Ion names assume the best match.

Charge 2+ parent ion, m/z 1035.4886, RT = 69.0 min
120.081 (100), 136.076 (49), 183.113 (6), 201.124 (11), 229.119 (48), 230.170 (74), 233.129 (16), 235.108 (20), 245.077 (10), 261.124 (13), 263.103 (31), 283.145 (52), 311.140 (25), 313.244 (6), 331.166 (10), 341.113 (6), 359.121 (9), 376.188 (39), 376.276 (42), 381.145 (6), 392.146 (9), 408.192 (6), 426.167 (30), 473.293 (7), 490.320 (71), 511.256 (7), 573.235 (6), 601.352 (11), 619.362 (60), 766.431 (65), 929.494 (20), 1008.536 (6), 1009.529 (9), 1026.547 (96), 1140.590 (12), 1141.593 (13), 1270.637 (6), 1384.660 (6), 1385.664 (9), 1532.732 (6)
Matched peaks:
376.276 → y1 +K[TMT6plex]
490.320 → y2 +N
619.362 → y3 +E
766.431 → y4 +F
929.494 → y5 +Y
1026.547 → y6 +P
1140.590 → y7 +N
1384.660 → y9 +DE
229.119 → b2 +ID
376.188 → b3 +F
473.293 → y2-NH3
601.352 → y3-H2O
1008.536 → y6-H2O
1009.529 → y6-NH3
201.124 → a2
233.129 → internal PY-CO
235.108 → internal DF-CO
245.077 → internal DE
261.124 → internal PY
263.103 → internal DF
283.145 → internal FY-CO
311.140 → internal FY
341.113 → internal DEN-H2O
359.121 → internal DEN
392.146 → internal FDE
408.192 → internal PYF
426.167 → internal DFY
573.235 → internal DFYF
120.081 → immonium F
136.076 → immonium Y
230.170 → intact tag
1141.593 → y7 13C
1385.664 → y9 13C
Candidates:
* IDFYFDENPYFENK[TMT6plex], probability 0.99
Modified residues: a TMT 6/10/11-plex tag on K14
Formula: C96[13C]4H133N18[15N]O29
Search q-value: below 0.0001
Measured neutral mass: 2068.963 Da
Residues whose order the peaks leave open: I1-D2, Y4-F5, D6-E7

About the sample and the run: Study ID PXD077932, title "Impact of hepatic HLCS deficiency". Species sampled: Mus musculus. Sample details: run type: fraction series; material: liver; genotype: Hlcs floxed; time: 24 h fasted; tmt mix: eGFP-injected control and iCre-injected Hlcs liver knockout; fraction: 16. Enzyme: trypsin. Acquisition: HCD on Orbitrap Fusion Lumos.